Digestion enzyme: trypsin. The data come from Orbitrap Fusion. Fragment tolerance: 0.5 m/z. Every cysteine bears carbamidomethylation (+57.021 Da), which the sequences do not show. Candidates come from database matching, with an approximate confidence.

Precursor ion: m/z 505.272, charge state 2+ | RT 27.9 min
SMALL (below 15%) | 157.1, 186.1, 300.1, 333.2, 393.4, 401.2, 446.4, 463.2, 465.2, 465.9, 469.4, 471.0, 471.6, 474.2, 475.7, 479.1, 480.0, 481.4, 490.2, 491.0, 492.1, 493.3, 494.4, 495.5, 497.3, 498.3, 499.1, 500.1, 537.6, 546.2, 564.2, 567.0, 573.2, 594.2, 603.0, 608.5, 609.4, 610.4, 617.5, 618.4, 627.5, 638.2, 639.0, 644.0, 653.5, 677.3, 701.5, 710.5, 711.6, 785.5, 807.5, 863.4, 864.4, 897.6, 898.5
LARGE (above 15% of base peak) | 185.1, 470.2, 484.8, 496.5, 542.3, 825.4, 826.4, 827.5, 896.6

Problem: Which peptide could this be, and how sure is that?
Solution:
- LADTYLWK, probability 99%

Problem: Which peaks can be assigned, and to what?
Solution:
y(6)	825.4
y(6) M+1	826.4
prec-H2O++	496.5
b(2)	185.1
y(7)	896.6
y(4)	609.4
y(5)	710.5
y(2)	333.2
y(7) M+1	897.6
a(2)	157.1
y(3)	446.4
b(6)	677.3
b(3)	300.1
b(5)-H2O	546.2
b(7)	863.4
b(5)	564.2
b(4)	401.2
y(6)-H2O	807.5
y(4) M+1	610.4
y(5) M+1	711.6
b(7) M+1	864.4

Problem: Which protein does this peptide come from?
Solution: Transcriptional regulator (B2M23_04830, A0AAC9QSI1), residues 41 to 48.